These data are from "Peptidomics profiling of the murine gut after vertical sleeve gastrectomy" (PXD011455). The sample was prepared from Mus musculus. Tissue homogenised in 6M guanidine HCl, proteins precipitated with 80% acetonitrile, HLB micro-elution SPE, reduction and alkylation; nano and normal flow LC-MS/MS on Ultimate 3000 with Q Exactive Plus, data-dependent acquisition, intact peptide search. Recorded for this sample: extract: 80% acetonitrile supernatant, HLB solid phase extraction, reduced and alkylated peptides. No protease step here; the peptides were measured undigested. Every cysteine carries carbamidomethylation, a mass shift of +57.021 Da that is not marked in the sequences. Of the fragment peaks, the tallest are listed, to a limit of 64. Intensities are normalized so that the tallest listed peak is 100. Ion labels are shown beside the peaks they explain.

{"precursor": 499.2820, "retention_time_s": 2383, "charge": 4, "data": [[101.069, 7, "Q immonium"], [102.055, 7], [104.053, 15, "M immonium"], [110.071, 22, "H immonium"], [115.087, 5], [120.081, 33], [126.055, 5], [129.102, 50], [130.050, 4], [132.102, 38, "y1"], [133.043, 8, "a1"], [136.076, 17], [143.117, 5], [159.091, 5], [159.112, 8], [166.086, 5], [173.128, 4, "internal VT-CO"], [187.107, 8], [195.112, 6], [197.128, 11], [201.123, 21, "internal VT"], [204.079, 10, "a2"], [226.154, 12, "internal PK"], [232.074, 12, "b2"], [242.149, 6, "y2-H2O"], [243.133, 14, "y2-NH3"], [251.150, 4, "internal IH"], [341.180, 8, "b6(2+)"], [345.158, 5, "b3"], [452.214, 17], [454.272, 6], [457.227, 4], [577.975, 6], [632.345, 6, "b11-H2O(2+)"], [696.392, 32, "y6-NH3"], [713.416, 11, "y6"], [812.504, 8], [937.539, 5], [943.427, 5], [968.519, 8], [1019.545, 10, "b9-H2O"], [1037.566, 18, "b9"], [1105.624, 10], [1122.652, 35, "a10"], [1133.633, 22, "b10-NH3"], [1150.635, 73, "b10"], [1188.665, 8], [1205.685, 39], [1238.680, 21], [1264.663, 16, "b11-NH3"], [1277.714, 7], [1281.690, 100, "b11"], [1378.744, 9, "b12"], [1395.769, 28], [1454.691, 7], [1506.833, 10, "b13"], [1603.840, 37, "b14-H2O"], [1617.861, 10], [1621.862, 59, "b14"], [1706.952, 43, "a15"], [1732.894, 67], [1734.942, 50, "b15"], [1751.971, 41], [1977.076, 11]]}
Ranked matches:
* CAIHAKRVTIMPKDIQL 0.99
Modified residues: only the fixed ones | Theoretical neutral mass: 1993.0965 Da | Explained intensity: 60% | Bonds covered: 11 of 16 | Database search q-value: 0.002 | Observed mass: 1993.099 Da